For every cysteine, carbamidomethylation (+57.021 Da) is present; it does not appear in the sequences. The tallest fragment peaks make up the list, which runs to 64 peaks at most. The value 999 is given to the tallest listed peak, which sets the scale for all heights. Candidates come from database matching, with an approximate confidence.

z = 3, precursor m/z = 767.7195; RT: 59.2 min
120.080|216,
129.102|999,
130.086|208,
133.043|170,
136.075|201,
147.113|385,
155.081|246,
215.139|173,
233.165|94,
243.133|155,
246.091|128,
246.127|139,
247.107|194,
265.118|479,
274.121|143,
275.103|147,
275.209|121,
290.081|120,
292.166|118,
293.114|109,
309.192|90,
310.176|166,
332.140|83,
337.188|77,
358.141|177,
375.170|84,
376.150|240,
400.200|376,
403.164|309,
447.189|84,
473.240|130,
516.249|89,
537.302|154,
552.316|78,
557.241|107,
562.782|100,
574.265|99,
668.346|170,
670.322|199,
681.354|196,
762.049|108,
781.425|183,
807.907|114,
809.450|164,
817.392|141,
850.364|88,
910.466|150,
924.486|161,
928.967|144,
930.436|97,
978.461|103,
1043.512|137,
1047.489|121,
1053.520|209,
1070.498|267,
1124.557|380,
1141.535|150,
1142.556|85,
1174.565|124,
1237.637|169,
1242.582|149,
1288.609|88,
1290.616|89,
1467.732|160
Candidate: [Carbamyl]-KCLELFTELAEDKENYKK
Match probability: 99%
Mods: carbamylation on the N-terminus; Chemical formula: C101H161N25O34S; Calculated monoisotopic mass: 2300.1358 Da; Error: +0.4 ppm; Protein match: Heat shock protein HSP 90-alpha (HSP90AA1, P07900); Protein positions: 419-436; Organism: Homo sapiens
Peak annotations:
imm. F	120.080
y(1)-H2O	129.102
y(1)-NH3	130.086
imm. C(cam)	133.043
imm. Y	136.075
y(1)	147.113
y(2)	275.209
b(2)	332.140
internal CLE	403.164
internal CLEL	516.249
y(4)	552.316
b(4)-NH3	557.241
y(9) 2+	562.782
b(4)	574.265
b(5)-NH3	670.322
y(5)	681.354
parent-NH3 3+	762.049
y(13) 2+	807.907
y(6)	809.450
b(6)-NH3	817.392
y(7)	924.486
y(15) 2+	928.967
b(8)-NH3	1047.489
y(8)	1053.520
y(9)	1124.557
y(10)	1237.637
y(12)	1467.732

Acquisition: Sampled organism(s): Homo sapiens. The sample: clinical group: histologically normal; time: fetal; material: ovary; extract: basic reversed-phase peptide fractionation; method: basic reversed-phase fractionation, LTQ Orbitrap Elite; fraction: 24. The peptides result from digestion with trypsin. Fragmented using HCD.